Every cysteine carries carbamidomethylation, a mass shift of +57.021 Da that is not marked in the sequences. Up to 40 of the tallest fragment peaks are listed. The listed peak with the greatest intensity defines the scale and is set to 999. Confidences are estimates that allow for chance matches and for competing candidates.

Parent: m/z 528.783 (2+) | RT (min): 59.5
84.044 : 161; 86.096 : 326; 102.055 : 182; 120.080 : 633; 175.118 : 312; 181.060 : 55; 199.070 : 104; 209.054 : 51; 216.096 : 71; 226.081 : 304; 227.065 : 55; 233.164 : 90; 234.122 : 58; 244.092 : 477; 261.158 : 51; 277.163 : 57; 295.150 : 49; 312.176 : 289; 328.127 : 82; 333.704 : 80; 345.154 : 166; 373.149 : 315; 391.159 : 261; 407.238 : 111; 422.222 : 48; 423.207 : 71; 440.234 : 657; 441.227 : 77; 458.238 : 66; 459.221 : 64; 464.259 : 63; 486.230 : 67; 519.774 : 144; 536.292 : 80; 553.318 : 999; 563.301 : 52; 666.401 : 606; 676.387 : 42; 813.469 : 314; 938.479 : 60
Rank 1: ENFLIQHR, confident
Elemental formula: C47H73N15O13; Explained intensity: 89%; Residues whose order the peaks leave open: none
Assigned peaks: 175.118 (y1) | 312.176 (y2) | 440.234 (y3) | 553.318 (y4) | 277.163 (y4++) | 666.401 (y5) | 333.704 (y5++) | 813.469 (y6) | 407.238 (y6++) | 464.259 (y7++) | 244.092 (b2) | 391.159 (b3) | 295.150 (y2-NH3) | 422.222 (y3-H2O) | 423.207 (y3-NH3) | 536.292 (y4-NH3) | 226.081 (b2-H2O) | 227.065 (b2-NH3) | 373.149 (b3-H2O) | 486.230 (b4-H2O) | 102.055 (a1) | 216.096 (a2) | 519.774 (precursor-H2O++) | 233.164 (internal FL-CO) | 261.158 (internal FL) | 84.044 (imm. E-H2O) | 86.096 (imm. L/I) | 120.080 (imm. F)

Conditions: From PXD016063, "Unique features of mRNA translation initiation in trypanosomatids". Organisms in this study: Leishmania tarentolae and Trypanosoma cruzi strain CL Brener. The digest was prepared with trypsin. Measurements were performed with Q Exactive as the instrument.